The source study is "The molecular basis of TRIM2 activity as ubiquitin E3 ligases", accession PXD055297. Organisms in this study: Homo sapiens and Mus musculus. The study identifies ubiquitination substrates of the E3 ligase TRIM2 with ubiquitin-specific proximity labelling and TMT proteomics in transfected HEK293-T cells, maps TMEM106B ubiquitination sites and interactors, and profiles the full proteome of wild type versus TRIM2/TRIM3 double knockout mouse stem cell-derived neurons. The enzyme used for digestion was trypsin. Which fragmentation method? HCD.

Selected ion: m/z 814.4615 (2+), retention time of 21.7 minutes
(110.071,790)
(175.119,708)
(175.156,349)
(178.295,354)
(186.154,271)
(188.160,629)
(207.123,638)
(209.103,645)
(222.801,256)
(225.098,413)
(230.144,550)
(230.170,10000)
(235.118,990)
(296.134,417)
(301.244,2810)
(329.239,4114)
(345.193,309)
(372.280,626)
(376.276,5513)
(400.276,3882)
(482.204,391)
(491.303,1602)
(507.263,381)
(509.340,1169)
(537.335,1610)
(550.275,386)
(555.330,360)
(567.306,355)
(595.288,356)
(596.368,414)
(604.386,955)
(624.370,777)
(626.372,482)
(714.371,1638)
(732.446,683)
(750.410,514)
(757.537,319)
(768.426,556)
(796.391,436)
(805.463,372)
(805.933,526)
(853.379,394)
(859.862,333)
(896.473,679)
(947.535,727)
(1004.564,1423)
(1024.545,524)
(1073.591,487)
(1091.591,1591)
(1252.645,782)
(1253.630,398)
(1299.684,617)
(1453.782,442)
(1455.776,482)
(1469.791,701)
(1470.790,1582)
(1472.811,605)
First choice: [+229.1629]-VAHSGSQQIDK[+229.1629], 99%
Modifications: a TMT 6/10/11-plex tag on the N-terminus and a TMT 6/10/11-plex tag on K11
Calculated mass: 1626.9095 Da
Mass error: -0.7 ppm
Share of listed intensity explained: 73%
Source protein: SCY1-like protein 2 (Scyl2, Q8CFE4)
Measured neutral mass: 1626.908 Da
Order taken from the database: none
Peak assignments:
(110.071,790) <imm(H)>
(175.119,708) <none>
(175.156,349) <none>
(178.295,354) <none>
(186.154,271) <none>
(188.160,629) <none>
(207.123,638) <none>
(209.103,645) <internal-AH>
(222.801,256) <none>
(225.098,413) <internal-HS>
(230.144,550) <none>
(230.170,10000) <intact tag>
(235.118,990) <none>
(296.134,417) <internal-AHS>
(301.244,2810) <a1>
(329.239,4114) <b1>
(345.193,309) <none>
(372.280,626) <a2>
(376.276,5513) <y1>
(400.276,3882) <b2>
(482.204,391) <none>
(491.303,1602) <y2>
(507.263,381) <none>
(509.340,1169) <a3>
(537.335,1610) <b3>
(550.275,386) <none>
(555.330,360) <none>
(567.306,355) <none>
(595.288,356) <none>
(596.368,414) <a4>
(604.386,955) <y3>
(624.370,777) <b4>
(626.372,482) <none>
(714.371,1638) <none>
(732.446,683) <y4>
(750.410,514) <b6-H2O>
(757.537,319) <none>
(768.426,556) <b6>
(796.391,436) <none>
(805.463,372) <precursor-H2O^2+>
(805.933,526) <none>
(853.379,394) <none>
(859.862,333) <none>
(896.473,679) <b7>
(947.535,727) <y6>
(1004.564,1423) <y7>
(1024.545,524) <b8>
(1073.591,487) <none>
(1091.591,1591) <y8>
(1252.645,782) <b10>
(1253.630,398) <none>
(1299.684,617) <y10>
(1453.782,442) <none>
(1455.776,482) <none>
(1469.791,701) <none>
(1470.790,1582) <none>
(1472.811,605) <none>